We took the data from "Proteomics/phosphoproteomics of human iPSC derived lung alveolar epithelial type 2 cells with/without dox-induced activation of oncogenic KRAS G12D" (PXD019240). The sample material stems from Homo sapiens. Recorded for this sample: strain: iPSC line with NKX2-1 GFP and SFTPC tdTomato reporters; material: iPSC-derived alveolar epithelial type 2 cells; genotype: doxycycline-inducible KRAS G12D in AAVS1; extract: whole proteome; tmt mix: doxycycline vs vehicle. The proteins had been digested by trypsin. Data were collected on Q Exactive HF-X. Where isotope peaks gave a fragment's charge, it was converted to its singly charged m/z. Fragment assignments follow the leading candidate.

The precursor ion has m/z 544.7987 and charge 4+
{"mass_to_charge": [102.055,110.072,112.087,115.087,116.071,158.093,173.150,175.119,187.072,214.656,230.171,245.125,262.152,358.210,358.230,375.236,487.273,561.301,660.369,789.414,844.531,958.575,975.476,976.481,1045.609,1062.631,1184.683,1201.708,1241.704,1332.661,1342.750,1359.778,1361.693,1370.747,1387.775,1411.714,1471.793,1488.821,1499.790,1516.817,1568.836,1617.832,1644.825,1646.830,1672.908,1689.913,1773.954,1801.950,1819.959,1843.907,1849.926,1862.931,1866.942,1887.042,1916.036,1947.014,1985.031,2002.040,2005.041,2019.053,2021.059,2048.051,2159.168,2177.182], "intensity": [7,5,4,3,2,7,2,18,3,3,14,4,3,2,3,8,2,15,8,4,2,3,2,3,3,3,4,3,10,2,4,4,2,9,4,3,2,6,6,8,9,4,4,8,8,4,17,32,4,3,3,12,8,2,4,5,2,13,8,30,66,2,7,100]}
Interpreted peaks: 102.055 -> imm E | 112.087 -> imm R-NH3 | 158.093 -> y1-NH3 | 175.119 -> y1 | 230.171 -> tag ion | 245.125 -> y2-NH3 | 262.152 -> y2 | 358.210 -> y3-NH3 | 358.230 -> b1 | 375.236 -> y3 | 487.273 -> b2 | 561.301 -> y5 | 660.369 -> y6 | 789.414 -> y7 | 844.531 -> b3 | 958.575 -> b5 | 975.476 -> y9 | 1045.609 -> b6 | 1184.683 -> b7-NH3 | 1201.708 -> b7 | 1241.704 -> b8-NH3 | 1332.661 -> y13 | 1359.778 -> a9 | 1370.747 -> b9-NH3 | 1387.775 -> b9 | 1488.821 -> a10 | 1499.790 -> b10-NH3 | 1516.817 -> b10 | 1672.908 -> b12 | 1689.913 -> y14 | 1773.954 -> a13 | 1801.950 -> b13 | 1985.031 -> b15-NH3
Candidate sequences:
1. (tmt)-QEK(tmt)GGSRGEEVGELSR (confidence 99%)
Modifications: a TMT 6/10/11-plex tag on the N-terminus and a TMT 6/10/11-plex tag on K3
Formula: C84[13C]8H156N26[15N]2O32
Monoisotopic mass: 2175.1650 Da
Mass error: +0.3 ppm
Matched intensity: 41%
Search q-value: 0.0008
Organism: Homo sapiens
Residues the ladder does not order: G8-E9